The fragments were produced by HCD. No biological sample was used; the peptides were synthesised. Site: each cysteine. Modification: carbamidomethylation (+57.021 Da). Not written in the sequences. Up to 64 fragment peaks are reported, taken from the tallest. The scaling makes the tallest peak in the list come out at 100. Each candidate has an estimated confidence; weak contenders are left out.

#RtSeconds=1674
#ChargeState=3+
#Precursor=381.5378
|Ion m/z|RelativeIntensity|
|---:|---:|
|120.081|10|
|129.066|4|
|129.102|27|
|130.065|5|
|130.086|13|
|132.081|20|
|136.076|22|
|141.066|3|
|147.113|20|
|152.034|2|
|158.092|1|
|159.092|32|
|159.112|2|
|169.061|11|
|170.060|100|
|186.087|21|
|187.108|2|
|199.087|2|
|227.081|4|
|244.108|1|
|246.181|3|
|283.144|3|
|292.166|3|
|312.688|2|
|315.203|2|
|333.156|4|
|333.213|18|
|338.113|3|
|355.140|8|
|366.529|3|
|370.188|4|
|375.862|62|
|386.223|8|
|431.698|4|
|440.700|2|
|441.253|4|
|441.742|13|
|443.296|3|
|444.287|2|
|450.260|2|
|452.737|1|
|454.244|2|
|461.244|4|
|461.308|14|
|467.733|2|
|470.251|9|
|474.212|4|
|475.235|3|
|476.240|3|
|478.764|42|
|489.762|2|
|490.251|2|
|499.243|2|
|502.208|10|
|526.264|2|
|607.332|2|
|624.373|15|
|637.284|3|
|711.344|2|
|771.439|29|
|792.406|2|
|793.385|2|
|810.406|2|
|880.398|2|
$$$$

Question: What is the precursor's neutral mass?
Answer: That works out to 1141.592 Da: (m/z − 1.00728) × 3.

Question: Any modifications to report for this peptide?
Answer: No reportable modification.

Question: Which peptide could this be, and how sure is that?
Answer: WGQFYKSVK
Confidence: very strong, 99%

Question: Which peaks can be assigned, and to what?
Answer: y1 147.113 | y2 246.181 | y3 333.213 | y4 461.308 | y5 624.373 | y5(2+) 312.688 | y6 771.439 | y6(2+) 386.223 | y8(2+) 478.764 | b2 244.108 | y1-H2O 129.102 | y1-NH3 130.086 | y3-H2O 315.203 | y4-H2O 443.296 | y7-NH3(2+) 441.742 | y8-NH3(2+) 470.251 | b3-NH3 355.140 | b4-NH3 502.208 | b7-NH3 880.398 | b7-NH3(2+) 440.700 | prec-NH3(3+) 375.862 | internal-GQ-CO 158.092 | internal-SV-CO 159.112 | internal-GQ 186.087 | internal-SV 187.108 | internal-YK 292.166 | internal-GQF 333.156 | internal-FYKS 526.264 | Imm-F 120.081 | Imm-Y 136.076 | Imm-W 159.092

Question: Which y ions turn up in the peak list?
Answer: y1, y2, y3, y4, y5, y6 and y8.

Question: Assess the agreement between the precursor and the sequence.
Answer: The error is -0.4 ppm relative to the theoretical m/z of 381.5380.